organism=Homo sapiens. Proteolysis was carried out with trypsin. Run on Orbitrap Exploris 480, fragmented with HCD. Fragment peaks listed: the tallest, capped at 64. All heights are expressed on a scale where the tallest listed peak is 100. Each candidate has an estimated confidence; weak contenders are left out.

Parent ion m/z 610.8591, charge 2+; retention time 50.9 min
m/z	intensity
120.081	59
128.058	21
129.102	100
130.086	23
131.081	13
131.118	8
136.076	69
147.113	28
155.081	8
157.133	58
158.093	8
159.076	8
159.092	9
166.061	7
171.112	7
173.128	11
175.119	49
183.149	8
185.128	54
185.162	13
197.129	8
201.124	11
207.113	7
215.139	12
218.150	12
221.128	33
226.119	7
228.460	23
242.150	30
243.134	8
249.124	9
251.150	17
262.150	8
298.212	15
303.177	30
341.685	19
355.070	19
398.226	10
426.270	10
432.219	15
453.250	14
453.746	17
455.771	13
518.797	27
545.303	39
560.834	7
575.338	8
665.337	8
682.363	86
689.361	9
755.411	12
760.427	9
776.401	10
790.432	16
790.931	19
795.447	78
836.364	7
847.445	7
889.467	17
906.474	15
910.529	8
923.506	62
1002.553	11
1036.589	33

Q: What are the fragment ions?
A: y5 = 682.363, y6 = 795.447, y7 = 923.506, a2 = 157.133, b2 = 185.128, y1 = 175.119, y4 = 545.303, y8 = 1036.589, y2 = 303.177, int LQ = 242.150, y8 2+ = 518.797, y5 2+ = 341.685, int LH = 251.150, y7-NH3 2+ = 453.746, b3 = 298.212, y7-NH3 = 906.474, y3 = 432.219, y7-H2O 2+ = 453.250, int LE-CO = 215.139, b4 = 426.270, y6 2+ = 398.226, y9 2+ = 575.338, int LE = 243.134, y1-NH3 = 158.093, y5-NH3 = 665.337

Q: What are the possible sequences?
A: ALLQLHLEQR - confident, 99%

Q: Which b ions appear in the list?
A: b2, b3 and b4.

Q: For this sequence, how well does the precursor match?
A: Calculated m/z 610.8591 implies an error of 0.0 ppm.

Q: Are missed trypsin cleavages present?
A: There are none.